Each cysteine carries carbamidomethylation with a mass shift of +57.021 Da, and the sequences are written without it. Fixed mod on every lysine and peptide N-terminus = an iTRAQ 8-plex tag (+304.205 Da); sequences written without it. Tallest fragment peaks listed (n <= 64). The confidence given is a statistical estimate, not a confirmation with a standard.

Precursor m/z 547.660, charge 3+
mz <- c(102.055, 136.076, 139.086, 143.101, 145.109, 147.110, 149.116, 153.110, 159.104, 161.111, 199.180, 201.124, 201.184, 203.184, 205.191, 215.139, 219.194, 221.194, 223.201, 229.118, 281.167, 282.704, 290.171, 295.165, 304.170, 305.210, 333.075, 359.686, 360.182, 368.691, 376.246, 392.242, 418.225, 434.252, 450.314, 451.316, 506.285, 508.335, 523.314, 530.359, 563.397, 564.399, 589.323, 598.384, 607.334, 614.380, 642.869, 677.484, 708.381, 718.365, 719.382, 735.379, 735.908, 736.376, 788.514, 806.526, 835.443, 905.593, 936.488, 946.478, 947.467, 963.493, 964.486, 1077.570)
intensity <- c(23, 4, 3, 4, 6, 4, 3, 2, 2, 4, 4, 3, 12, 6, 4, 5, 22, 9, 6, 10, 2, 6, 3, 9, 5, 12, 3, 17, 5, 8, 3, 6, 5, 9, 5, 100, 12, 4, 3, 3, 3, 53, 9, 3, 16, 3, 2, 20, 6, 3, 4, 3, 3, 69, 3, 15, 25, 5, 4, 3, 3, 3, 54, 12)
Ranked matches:
1) SNTEVELLK (prob. 99%)
Mods: only the fixed ones
Formula: C58[13C]14H125N17[15N]2O23
Calculated mass: 1639.9606 Da
Matched intensity: 69%
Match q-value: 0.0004
Measured neutral mass: 1639.958 Da
Annotated peaks: 102.055 is E immonium; 201.124 is int. EV-CO; 229.118 is int. EV; 282.704 is y2++; 305.210 is whole tag; 392.242 is b1+; 451.316 is y1+; 506.285 is b2+; 564.399 is y2+; 589.323 is b3-H2O+; 607.334 is b3+; 677.484 is y3+; 708.381 is a4+; 718.365 is b4-H2O+; 736.376 is b4+; 788.514 is y4-H2O+; 806.526 is y4+; 835.443 is b5+; 905.593 is y5+; 936.488 is a6+; 946.478 is b6-H2O+; 947.467 is b6-NH3+; 964.486 is b6+; 1077.570 is b7+

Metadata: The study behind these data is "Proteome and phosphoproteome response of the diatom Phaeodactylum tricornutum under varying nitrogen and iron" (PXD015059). The analysed material came from Phaeodactylum tricornutum. Sample conditions: material: cells. Digestion enzyme: trypsin. These spectra were measured on LTQ Orbitrap Velos.